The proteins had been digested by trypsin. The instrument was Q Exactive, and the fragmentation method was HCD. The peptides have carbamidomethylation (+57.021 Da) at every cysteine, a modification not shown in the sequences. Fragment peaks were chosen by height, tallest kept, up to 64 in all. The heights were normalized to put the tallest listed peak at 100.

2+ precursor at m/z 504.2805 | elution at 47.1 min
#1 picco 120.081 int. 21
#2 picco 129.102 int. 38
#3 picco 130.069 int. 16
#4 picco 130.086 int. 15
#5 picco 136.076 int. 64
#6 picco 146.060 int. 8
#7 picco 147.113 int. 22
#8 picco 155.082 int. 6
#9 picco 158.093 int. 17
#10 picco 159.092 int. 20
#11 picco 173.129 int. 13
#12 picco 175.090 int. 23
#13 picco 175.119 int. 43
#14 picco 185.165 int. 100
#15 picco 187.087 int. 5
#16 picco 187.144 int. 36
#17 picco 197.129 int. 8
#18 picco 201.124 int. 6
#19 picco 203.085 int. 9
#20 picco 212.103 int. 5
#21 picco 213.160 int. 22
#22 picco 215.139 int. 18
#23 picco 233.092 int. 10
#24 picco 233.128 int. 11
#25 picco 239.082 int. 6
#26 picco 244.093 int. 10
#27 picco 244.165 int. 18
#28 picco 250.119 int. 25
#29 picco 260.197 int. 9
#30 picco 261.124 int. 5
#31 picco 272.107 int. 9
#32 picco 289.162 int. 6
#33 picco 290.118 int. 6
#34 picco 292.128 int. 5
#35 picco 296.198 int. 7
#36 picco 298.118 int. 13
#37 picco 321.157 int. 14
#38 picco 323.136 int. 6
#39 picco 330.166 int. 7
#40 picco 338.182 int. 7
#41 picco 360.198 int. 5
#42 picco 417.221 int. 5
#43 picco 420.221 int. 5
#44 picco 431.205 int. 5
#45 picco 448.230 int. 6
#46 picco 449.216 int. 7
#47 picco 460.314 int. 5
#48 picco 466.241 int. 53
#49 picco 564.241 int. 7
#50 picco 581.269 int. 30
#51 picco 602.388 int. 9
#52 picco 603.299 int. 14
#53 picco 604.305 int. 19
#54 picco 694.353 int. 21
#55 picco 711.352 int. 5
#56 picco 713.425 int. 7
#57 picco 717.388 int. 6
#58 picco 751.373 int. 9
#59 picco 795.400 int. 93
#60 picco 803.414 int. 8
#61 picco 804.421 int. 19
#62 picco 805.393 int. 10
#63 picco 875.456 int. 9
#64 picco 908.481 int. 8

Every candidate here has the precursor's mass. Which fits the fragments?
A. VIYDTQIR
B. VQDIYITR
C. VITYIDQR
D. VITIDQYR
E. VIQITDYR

The answer is D.

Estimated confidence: very high, 99%
What each peak is: 136.08 (immonium Y); 158.09 (y(1)-NH3); 175.12 (y(1)); 185.17 (a(2)); 187.14 (int. IT-CO); 197.13 (int. IT-H2O); 213.16 (b(2)); 215.14 (int. IT); 244.09 (int. DQ); 292.13 (int. QY); 296.20 (b(3)-H2O); 321.16 (y(2)-NH3); 330.17 (int. TID); 338.18 (y(2)); 448.23 (y(3)-H2O); 449.22 (y(3)-NH3); 466.24 (y(3)); 564.24 (y(4)-NH3); 581.27 (y(4)); 694.35 (y(5)); 795.40 (y(6)); 908.48 (y(7))